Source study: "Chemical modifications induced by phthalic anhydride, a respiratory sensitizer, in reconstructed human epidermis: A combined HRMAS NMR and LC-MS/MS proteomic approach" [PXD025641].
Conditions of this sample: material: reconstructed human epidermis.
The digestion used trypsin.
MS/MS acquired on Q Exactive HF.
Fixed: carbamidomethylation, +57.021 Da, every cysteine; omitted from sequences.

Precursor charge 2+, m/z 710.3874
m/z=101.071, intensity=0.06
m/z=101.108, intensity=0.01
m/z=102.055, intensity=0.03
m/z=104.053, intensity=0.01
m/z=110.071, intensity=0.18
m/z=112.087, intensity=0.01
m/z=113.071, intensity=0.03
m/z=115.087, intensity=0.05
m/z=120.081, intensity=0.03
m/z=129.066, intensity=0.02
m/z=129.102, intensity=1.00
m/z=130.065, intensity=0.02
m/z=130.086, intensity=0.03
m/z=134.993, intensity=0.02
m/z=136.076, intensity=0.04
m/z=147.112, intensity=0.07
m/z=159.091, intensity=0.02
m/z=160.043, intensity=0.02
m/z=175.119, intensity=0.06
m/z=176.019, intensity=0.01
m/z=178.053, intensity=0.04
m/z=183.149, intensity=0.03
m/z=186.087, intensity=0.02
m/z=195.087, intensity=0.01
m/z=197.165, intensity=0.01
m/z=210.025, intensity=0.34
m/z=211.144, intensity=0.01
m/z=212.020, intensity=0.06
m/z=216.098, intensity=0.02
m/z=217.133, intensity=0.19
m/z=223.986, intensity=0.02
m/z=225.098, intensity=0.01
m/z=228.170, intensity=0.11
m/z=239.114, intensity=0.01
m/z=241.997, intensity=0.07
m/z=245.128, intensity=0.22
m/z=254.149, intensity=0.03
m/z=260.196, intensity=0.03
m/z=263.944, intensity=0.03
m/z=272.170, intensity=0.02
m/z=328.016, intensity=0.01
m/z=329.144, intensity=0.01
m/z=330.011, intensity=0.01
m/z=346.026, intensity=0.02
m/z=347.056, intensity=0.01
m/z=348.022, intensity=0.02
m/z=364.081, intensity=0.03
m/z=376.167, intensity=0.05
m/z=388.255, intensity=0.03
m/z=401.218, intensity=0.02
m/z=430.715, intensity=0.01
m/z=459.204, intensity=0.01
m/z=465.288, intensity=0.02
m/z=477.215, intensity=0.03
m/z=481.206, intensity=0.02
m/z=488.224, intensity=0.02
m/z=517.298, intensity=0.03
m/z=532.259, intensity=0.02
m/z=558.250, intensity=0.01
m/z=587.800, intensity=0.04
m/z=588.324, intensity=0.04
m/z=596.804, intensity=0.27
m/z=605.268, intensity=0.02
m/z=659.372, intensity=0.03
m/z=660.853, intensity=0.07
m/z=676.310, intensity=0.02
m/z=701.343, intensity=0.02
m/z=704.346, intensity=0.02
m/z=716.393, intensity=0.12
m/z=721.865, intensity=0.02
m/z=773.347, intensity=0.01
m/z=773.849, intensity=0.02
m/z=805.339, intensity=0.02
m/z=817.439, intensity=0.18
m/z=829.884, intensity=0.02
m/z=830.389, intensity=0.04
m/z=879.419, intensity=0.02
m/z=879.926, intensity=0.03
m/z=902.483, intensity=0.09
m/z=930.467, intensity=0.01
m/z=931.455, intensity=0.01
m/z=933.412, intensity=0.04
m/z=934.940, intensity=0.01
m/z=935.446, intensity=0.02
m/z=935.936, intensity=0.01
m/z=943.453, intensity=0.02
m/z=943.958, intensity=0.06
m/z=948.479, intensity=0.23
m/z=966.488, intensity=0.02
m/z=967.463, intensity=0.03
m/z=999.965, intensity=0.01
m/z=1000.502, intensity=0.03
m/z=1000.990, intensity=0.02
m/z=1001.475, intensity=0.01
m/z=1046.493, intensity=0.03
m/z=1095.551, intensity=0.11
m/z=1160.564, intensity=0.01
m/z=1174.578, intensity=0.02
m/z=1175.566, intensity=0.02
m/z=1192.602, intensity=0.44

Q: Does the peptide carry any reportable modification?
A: The answer is no.

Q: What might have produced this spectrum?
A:
1. VKPFMTGAAEQIK, probability 0.99

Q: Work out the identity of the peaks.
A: 147.112 (y1) | 260.196 (y2) | 388.255 (y3) | 517.298 (y4) | 659.372 (y6) | 716.393 (y7) | 817.439 (y8) | 948.479 (y9) | 1095.551 (y10) | 1192.602 (y11) | 596.804 (y11 2+) | 660.853 (y12 2+) | 228.170 (b2) | 1160.564 (b11) | 129.102 (y1-H2O) | 130.086 (y1-NH3) | 930.467 (y9-H2O) | 931.455 (y9-NH3) | 1175.566 (y11-NH3) | 587.800 (y11-H2O 2+) | 211.144 (b2-NH3) | 329.144 (int AEQ) | 376.167 (int PFM) | 477.215 (int PFMT) | 101.071 (imm(Q)) | 101.108 (imm(K)) | 102.055 (imm(E)) | 104.053 (imm(M)) | 120.081 (imm(F))

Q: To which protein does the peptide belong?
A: Translationally-controlled tumor protein (TPT1, P13693), residues 111 to 123 (other genes whose proteins hold it: 1).

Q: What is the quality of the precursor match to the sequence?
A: The m/z calculates to 710.3869, so the error is +0.8 ppm.